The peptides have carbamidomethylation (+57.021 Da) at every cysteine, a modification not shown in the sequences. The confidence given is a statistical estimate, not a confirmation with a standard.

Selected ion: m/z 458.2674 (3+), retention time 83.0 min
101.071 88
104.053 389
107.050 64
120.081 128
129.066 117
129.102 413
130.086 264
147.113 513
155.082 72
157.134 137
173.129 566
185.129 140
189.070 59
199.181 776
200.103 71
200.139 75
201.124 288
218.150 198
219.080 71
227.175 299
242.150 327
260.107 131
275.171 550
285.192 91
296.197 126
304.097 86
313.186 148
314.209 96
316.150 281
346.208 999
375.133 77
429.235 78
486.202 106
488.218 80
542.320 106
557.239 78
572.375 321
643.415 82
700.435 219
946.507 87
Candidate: LLSLDMGALIAGAK (confident, 99%)
Elemental formula: C61H109N15O18S
Calculated monoisotopic mass: 1371.7796 Da
Precursor mass error: +0.6 ppm
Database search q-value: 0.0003
Matched peaks:
101.071 88 int. GA-28
104.053 389 M immonium
107.050 64 n/a
120.081 128 n/a
129.066 117 int. GA
129.102 413 y1-18
130.086 264 y1-17
147.113 513 y1
155.082 72 n/a
157.134 137 int. AL-28
173.129 566 n/a
185.129 140 int. AL
189.070 59 int. MG
199.181 776 a2
200.103 71 int. AGA
200.139 75 y2-18
201.124 288 y2-17
218.150 198 y2
219.080 71 n/a
227.175 299 b2
242.150 327 int. GAL
260.107 131 int. MGA
275.171 550 y3
285.192 91 n/a
296.197 126 b3-18
304.097 86 int. DMG
313.186 148 int. IAGA
314.209 96 b3
316.150 281 int. SLD
346.208 999 y4
375.133 77 int. DMGA
429.235 78 int. LSLD
486.202 106 n/a
488.218 80 n/a
542.320 106 b5
557.239 78 n/a
572.375 321 y6
643.415 82 y7
700.435 219 y8
946.507 87 y10

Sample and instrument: Species: Hyphomicrobium sp. MC8b. Sample conditions: strain: MC8b; material: cells; medium: mineral minimal medium; time: exponential phase; genome: PRJEB40967. The peptides come from proteins digested with trypsin. Data were collected on Q Exactive HF.